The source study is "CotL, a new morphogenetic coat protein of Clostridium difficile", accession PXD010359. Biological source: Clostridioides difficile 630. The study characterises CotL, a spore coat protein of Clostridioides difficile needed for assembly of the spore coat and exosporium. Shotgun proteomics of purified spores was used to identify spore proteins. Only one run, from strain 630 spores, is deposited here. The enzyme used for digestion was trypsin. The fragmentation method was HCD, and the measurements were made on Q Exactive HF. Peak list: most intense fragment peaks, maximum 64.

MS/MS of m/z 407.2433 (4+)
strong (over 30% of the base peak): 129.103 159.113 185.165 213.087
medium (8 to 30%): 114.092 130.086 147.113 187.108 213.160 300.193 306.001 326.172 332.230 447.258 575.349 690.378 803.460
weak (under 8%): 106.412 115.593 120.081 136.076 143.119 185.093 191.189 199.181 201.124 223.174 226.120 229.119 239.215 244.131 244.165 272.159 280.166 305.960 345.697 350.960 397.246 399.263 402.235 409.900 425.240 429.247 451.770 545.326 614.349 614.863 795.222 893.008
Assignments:
159.113,a2
185.165,internal VL-CO
129.103,y1-H2O
213.087,internal PD
187.108,b2
300.193,b3
447.258,y4
326.172,internal PDL
690.378,y6
213.160,internal VL
803.460,y7
332.230,y3
147.113,y1
575.349,y5
130.086,y1-NH3
185.093,internal PD-CO
402.235,y7 2+
614.349,y11 2+
451.770,y8 2+
229.119,internal DL
409.900,y11 3+
201.124,internal DL-CO
429.247,y4-H2O
425.240,internal LVPD
345.697,y6 2+
399.263,b4
244.131,internal DK
Candidate: SVLVPDLVLDKDGKK - confident, 99%
Chemical formula: C73H128N18O23
Share of listed intensity explained: 82%
Bond coverage: 10 of 14
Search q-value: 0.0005
Source protein: Isoleucine--tRNA ligase (ileS, Q182V2)
Position in protein: 578-592
Taxon: Clostridioides difficile